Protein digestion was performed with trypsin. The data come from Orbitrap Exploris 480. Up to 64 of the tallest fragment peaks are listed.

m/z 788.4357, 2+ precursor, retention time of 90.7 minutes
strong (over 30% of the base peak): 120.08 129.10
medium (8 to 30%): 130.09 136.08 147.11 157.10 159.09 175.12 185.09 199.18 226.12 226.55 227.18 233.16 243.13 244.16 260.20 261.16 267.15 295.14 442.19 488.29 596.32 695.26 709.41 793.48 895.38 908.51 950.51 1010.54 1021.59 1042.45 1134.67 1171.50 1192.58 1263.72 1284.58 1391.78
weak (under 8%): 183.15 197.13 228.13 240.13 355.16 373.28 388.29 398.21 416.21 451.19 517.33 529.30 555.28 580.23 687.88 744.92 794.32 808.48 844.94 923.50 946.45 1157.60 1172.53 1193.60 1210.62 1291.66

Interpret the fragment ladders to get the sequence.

Since the precursor at m/z 788.4357 has charge 2+, its neutral mass is 1574.857 Da.

y-ion ladder, read starting at the C-terminus, from H2O plus a proton (19.018):
y1 147.11: +128.09 = K
y2 260.20: +113.09 = L/I
y3 388.29: +128.09 = K
y4 517.33: +129.04 = E
y6 793.48: +276.15 = possibly L/I + Y (order not shown)
y7 908.51: +115.03 = D
y8 1021.59: +113.08 = L/I
y9 1134.67: +113.08 = L/I
y10 1263.72: +129.05 = E
y11 1391.78: +128.06 = Q
Spacing between the final y ion and MH+: 184.08 = possibly P + S (order not shown)

Take a proton (1.007) as the start and read the b series from the N-terminus:
b2 185.09: +184.08 = possibly P + S (order not shown)
b4 442.19: +257.10 = possibly A + W, or C(+57.02) + P, or E + Q (order not shown)
b5 555.28: +113.09 = L/I
b? 946.45: +391.17 = a stretch that the mass alone does not identify

Across the two ladders, b 946.45 to the complement of y 793.48: 163.06 = Y
Across the two ladders, b 946.45 to the complement of y 517.33: 113.09 = L/I

Reading, N- to C-terminus: {184.08}QELLDYLEKLK (unresolved stretches are given as masses). Leu and Ile weigh the same, so both are written L.

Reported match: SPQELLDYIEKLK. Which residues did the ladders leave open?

184.08 Da is SP, whose residues add up to 184.085.
Peptide mass: 1574.856 Da (calculated).

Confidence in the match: very high
Fragment assignments: 129.10 is y(1)-H2O | 130.09 is y(1)-NH3 | 136.08 is Imm-Y | 147.11 is y(1) | 157.10 is a(2) | 185.09 is b(2) | 260.20 is y(2) | 295.14 is b(3)-H2O | 355.16 is internal-PQE | 388.29 is y(3) | 442.19 is b(4) | 517.33 is y(4) | 555.28 is b(5) | 687.88 is y(11)-NH3 2+ | 744.92 is y(12) 2+ | 793.48 is y(6) | 908.51 is y(7) | 946.45 is b(8) | 1021.59 is y(8) | 1134.67 is y(9) | 1263.72 is y(10) | 1391.78 is y(11)